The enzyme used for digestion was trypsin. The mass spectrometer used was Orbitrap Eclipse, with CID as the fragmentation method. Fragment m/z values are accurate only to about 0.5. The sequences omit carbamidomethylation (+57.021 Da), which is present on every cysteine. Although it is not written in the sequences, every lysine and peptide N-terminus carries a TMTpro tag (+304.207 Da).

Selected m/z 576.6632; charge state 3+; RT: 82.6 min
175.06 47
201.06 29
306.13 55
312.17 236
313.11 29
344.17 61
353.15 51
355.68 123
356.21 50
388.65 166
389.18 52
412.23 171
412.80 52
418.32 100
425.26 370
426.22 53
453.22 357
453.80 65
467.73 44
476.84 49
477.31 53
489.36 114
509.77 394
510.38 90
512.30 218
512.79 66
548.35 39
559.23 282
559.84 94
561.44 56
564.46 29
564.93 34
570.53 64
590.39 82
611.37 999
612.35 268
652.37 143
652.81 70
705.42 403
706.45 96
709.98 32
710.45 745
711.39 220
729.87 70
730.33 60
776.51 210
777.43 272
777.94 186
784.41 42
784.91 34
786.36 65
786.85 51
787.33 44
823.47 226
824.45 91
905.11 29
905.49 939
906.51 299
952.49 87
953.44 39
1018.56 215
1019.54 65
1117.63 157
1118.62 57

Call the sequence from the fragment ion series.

Taking the precursor at m/z 576.6632 with its charge of 3+, we get a neutral mass of 1726.968 Da.

y ladder, read from the C-terminal end, beginning with water plus a proton (19.018):
y1 175.06: +156.04 = R
y2 312.17: +137.11 = H
y3 425.26: +113.09 = L/I
y4 611.37: +186.11 = W
y5 710.45: +99.08 = V
y6 823.47: +113.02 = L/I
y7 952.49: +129.02 = E
Intact peptide (MH+) less the final y ion: 775.49 = unidentified residues

Here is the b series, read from the N-terminus and starting from a proton (1.007):
b1 418.32: +417.31 = L/I with the terminal +304.21
b2 489.36: +71.04 = A
b3 590.39: +101.03 = T
b4 705.42: +115.03 = D
b5 776.51: +71.09 = A
b6 905.49: +128.98 = E
b7 1018.56: +113.07 = L/I
b8 1117.63: +99.07 = V

Matched peptide: IATDAEIVWLHR. Calculated mass: 1726.969 Da. The steps do not tell L from I, so the letters chosen there are not shown by the ladders.

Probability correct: 0.99
Peak labels: y1 = 175.06, y2 = 312.17, y5^2+ = 355.68, y6^2+ = 412.23, b1 = 418.32, y3 = 425.26, y3 13C = 426.22, b6^2+ = 453.22, y7-H2O^2+ = 467.73, y7^2+ = 476.84, b2 = 489.36, b7^2+ = 509.77, y8^2+ = 512.30, b8^2+ = 559.23, b3 = 590.39, y4 = 611.37, y4 13C = 612.35, b9^2+ = 652.37, b4 = 705.42, b4 13C = 706.45, y5 = 710.45, y5 13C = 711.39, b5 = 776.51, b11^2+ = 777.43, y6 = 823.47, y6 13C = 824.45, b6 = 905.49, b6 13C = 906.51, y7 = 952.49, y7 13C = 953.44, b7 = 1018.56, b7 13C = 1019.54, b8 = 1117.63, b8 13C = 1118.62